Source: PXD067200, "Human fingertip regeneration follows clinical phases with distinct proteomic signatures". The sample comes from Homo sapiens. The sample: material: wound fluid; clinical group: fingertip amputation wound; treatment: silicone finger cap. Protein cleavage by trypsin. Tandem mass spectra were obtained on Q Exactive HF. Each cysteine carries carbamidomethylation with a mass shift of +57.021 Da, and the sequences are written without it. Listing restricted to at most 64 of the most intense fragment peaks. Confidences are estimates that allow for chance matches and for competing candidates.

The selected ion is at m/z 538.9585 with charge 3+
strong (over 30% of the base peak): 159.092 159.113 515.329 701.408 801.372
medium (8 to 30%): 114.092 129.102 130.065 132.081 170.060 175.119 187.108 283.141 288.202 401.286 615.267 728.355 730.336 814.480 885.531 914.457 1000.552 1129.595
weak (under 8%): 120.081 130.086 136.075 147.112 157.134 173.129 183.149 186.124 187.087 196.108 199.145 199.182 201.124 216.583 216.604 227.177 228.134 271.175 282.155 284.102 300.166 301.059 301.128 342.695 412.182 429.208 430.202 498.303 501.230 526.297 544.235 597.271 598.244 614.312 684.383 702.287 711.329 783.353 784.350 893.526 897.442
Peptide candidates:
1) SVNGKEDAIWNLLR (confidence 0.99)
Monoisotopic mass: 1613.8526 Da | Explained intensity: 73% | Taxon: Homo sapiens
Fragment annotation:
| m/z | ion |
|---|---|
| 159.092 | immonium W |
| 159.113 | a2 |
| 175.119 | y1 |
| 186.124 | internal GK |
| 187.108 | b2 |
| 199.182 | internal LL-CO |
| 227.177 | internal LL |
| 228.134 | internal NL |
| 271.175 | y2-NH3 |
| 283.141 | b3-H2O |
| 288.202 | y2 |
| 300.166 | internal NGK |
| 301.128 | internal WN |
| 342.695 | y5-NH3^2 |
| 401.286 | y3 |
| 429.208 | internal NGKE |
| 498.303 | y4-NH3 |
| 515.329 | y4 |
| 684.383 | y5-NH3 |
| 701.408 | y5 |
| 730.336 | b7 |
| 784.350 | b8-NH3 |
| 801.372 | b8 |
| 885.531 | y7 |
| 914.457 | b9 |
| 1000.552 | y8 |
| 1129.595 | y9 |